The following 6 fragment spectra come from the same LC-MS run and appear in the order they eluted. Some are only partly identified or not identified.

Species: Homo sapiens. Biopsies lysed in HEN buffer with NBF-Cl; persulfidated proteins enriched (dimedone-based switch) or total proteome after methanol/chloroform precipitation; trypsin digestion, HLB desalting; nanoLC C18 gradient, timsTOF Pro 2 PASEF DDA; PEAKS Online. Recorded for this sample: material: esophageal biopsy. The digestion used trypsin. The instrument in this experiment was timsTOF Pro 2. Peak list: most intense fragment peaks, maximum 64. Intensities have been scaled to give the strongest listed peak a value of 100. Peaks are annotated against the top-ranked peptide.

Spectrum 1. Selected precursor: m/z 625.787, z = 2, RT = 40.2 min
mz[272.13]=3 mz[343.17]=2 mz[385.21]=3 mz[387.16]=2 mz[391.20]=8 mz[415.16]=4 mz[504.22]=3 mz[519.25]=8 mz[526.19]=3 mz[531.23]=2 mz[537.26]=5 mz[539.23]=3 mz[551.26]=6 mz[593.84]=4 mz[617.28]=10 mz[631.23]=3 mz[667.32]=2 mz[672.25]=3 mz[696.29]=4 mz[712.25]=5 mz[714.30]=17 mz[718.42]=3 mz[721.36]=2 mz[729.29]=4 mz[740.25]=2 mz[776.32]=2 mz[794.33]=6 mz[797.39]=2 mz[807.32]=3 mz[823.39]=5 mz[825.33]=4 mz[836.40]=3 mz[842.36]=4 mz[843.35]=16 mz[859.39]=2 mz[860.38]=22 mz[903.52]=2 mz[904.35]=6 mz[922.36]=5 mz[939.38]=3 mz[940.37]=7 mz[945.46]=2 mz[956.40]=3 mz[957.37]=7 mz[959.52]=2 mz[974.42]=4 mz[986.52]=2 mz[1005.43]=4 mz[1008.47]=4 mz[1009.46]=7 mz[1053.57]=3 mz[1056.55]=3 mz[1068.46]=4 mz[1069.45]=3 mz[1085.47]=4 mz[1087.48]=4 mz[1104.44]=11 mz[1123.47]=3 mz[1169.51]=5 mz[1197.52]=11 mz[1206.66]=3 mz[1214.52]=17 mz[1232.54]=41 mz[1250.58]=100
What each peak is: {"537.26": "y4", "860.38": "y7", "391.20": "b3", "714.30": "b6", "843.35": "b7", "957.37": "b8", "1104.44": "b9", "519.25": "y4-H2O", "672.25": "y5-H2O", "842.36": "y7-H2O", "1085.47": "y9-H2O", "696.29": "b6-H2O", "825.33": "b7-H2O", "939.38": "b8-H2O", "940.37": "b8-NH3", "617.28": "p-NH3(2+)"}
Best match: FKDLGEENFK with an aluminium ion in place of three protons (+23.958 Da); the site is not settled
Chance of being right: 90%

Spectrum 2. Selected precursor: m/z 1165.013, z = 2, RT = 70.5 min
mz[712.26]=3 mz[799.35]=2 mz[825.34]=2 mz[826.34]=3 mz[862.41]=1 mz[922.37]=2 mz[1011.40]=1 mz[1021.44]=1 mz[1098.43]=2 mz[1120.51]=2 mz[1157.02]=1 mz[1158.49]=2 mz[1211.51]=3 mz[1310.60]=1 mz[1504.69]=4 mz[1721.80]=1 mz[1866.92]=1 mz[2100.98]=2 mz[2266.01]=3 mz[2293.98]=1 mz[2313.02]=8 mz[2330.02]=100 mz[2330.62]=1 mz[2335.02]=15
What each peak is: {"712.26": "b6", "825.34": "b7", "826.34": "b7 13C"}
Best match: NDYATM[Oxidation]LPDSTEIDQDTINR as its M+1 isotope
Chance of being right: 20%
Could also be: NDYATM[Oxidation]LPDSTEIDQDTIN[Deamidated]R, 15%

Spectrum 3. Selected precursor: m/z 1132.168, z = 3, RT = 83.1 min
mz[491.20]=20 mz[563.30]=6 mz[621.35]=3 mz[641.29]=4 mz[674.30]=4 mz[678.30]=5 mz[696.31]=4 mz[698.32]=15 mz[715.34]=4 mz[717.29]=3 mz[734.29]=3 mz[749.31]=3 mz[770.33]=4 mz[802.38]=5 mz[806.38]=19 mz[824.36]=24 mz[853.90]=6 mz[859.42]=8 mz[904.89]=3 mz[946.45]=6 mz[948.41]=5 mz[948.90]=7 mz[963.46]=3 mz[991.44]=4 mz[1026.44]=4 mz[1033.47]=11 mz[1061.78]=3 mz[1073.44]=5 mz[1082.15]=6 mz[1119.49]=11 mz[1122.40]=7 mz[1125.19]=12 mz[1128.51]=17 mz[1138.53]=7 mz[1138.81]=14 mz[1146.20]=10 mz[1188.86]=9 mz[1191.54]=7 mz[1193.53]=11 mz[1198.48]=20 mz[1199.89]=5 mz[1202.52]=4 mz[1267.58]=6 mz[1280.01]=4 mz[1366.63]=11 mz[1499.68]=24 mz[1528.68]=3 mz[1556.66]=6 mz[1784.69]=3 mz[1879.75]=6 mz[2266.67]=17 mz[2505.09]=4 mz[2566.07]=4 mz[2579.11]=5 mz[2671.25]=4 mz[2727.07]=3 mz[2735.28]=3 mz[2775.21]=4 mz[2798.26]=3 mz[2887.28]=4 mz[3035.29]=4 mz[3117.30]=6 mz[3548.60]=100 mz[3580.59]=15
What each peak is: {"491.20": "y4", "802.38": "y7", "946.45": "y9", "1033.47": "y10", "1499.68": "y16", "2775.21": "y31", "824.36": "b8", "1198.48": "b12", "1556.66": "b16", "2887.28": "b33-NH3"}
Best match: LYQSAGGM[Oxidation]PGGM[Dioxidation]PGGFPGGGAPPSGGASSGPTIEEVD
Chance of being right: 35%

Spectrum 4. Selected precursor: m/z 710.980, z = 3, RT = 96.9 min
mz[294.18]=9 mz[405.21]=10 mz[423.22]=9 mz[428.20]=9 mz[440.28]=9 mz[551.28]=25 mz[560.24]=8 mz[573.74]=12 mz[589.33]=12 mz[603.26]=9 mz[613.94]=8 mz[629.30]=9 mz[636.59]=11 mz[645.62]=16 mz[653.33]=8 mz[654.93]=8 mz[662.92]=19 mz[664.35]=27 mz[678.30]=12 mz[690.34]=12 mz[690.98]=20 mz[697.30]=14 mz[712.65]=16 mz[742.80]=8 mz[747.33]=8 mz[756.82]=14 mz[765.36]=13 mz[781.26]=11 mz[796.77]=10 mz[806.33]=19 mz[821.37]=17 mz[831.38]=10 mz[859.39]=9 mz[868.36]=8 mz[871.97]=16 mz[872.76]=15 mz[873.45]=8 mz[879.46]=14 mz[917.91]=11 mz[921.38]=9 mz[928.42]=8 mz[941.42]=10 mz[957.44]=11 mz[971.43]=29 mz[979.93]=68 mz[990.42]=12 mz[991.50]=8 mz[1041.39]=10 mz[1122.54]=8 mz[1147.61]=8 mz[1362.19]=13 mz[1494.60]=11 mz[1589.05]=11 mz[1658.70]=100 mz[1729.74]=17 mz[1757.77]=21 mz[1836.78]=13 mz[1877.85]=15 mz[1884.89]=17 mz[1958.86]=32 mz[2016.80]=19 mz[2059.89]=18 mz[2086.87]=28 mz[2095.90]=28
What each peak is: {"294.18": "y2", "423.22": "y3", "551.28": "y4", "879.46": "y7", "573.74": "y9(2+)", "1658.70": "y13", "1757.77": "y14", "1958.86": "y16", "979.93": "y16(2+)", "2059.89": "y17", "405.21": "y3-H2O", "1494.60": "y12-NH3"}
Best match: ATSNVFAM[Oxidation]FDQSQIQEFK + an aluminium ion in place of three protons (+23.958 Da) (site open)
Chance of being right: 90%

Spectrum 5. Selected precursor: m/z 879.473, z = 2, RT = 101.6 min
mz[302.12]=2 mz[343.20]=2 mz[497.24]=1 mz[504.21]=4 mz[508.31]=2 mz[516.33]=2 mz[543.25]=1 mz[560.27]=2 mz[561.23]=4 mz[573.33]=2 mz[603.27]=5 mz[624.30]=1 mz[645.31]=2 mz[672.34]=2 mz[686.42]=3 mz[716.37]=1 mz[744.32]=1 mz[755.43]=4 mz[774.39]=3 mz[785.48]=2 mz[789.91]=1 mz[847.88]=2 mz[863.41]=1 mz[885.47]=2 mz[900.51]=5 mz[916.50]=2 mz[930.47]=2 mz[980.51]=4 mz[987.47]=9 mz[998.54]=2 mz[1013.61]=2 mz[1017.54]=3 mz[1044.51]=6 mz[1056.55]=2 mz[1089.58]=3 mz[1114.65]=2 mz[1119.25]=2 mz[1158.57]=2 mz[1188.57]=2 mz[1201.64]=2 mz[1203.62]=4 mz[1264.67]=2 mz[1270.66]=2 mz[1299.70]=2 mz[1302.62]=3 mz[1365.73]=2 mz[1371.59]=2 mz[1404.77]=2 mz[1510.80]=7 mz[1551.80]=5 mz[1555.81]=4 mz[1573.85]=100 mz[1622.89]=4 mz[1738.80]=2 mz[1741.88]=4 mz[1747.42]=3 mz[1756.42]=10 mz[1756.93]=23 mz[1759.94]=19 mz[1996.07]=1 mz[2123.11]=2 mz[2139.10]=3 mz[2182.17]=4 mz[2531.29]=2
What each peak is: {"573.33": "y5", "686.42": "y6", "785.48": "y7", "900.51": "y8", "1013.61": "y9", "1114.65": "y10", "1573.85": "y15", "1555.81": "y15-H2O", "302.12": "internal P[Oxidation]GM", "561.23": "internal P[Oxidation]GMGTT"}
Best match: ALP[Oxidation]GMGTTIDVILIN[Deamidated]GR
Chance of being right: 50%
Could also be: ALPGM[Oxidation]GTTIDVILIN[Deamidated]GR, 30%

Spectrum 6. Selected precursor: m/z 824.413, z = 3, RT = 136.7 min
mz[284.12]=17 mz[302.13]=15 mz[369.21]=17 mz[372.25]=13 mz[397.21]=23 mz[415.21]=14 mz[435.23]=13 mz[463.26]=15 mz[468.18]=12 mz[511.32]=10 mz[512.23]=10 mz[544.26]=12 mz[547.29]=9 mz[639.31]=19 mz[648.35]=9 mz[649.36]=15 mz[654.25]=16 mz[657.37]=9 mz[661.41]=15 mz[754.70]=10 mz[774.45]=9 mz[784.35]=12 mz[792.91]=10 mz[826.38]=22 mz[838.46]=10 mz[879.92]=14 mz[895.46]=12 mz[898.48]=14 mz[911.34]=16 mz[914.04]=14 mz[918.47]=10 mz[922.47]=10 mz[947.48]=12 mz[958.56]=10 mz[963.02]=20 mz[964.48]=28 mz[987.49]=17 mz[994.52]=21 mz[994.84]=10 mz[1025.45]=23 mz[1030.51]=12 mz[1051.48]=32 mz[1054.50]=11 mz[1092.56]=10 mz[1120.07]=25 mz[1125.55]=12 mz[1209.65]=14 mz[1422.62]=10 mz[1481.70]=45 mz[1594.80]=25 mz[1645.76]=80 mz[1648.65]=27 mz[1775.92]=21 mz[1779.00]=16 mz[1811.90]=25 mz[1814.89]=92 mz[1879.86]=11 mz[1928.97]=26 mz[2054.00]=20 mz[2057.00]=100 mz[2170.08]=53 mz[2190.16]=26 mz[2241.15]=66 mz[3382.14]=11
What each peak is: {"372.25": "y3", "661.41": "y5", "1481.70": "y12", "1594.80": "y13", "1814.89": "y15", "964.48": "y16(2+)", "2057.00": "y17", "2170.08": "y18", "2241.15": "y19", "302.13": "b3", "415.21": "b4", "544.26": "b5", "284.12": "b3-H2O", "397.21": "b4-H2O"}
Best match: ETAIELGYLTAEQFDEW[Trp->Kynurenin]VKPK
Chance of being right: 40%